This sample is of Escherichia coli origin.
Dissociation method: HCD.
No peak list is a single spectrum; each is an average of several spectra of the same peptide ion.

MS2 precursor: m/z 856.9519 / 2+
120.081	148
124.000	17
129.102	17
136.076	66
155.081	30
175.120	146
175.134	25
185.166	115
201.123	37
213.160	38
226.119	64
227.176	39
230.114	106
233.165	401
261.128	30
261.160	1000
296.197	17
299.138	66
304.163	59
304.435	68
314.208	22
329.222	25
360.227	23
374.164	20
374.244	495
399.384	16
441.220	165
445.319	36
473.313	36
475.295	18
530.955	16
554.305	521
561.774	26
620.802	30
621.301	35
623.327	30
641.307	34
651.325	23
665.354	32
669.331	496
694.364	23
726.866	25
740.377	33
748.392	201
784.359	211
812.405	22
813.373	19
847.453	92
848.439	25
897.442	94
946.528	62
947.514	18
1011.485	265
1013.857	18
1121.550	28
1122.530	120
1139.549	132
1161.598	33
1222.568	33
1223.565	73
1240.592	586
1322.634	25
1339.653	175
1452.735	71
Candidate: FLLVTQNIDN(+0.98)LHER (prob. 0.99)
Modifications: deamidation on N10
Molecular formula: C76H121N21O24
Calculated mass: 1711.8893 Da
Intensity explained: 81%
Bond coverage: 12 of 13
Source protein: NAD-dependent protein deacylase (cobB, P75960)
Protein positions: 124-137
Protein's organism: Escherichia coli
Residues the ladder does not order: F1-L2
Matched peaks: 120.08 is Imm-F, 175.12 is y1, 185.17 is internal LV-CO, 201.12 is internal VT, 213.16 is internal LV, 227.18 is internal LL, 230.11 is internal TQ, 233.17 is a2, 261.16 is b2, 296.20 is internal LVT-H2O, 304.16 is y2, 314.21 is internal LVT, 374.24 is b3, 441.22 is y3, 445.32 is a4, 473.31 is b4, 554.31 is y4, 620.80 is y10(2+), 621.30 is y10(2+) iso1, 651.33 is y5-H2O, 669.33 is y5, 784.36 is y6, 848.44 is parent-NH3(2+), 897.44 is y7, 1011.49 is y8, 1139.55 is y9, 1223.57 is y10-NH3, 1240.59 is y10, 1322.63 is y11-NH3, 1339.65 is y11, 1452.74 is y12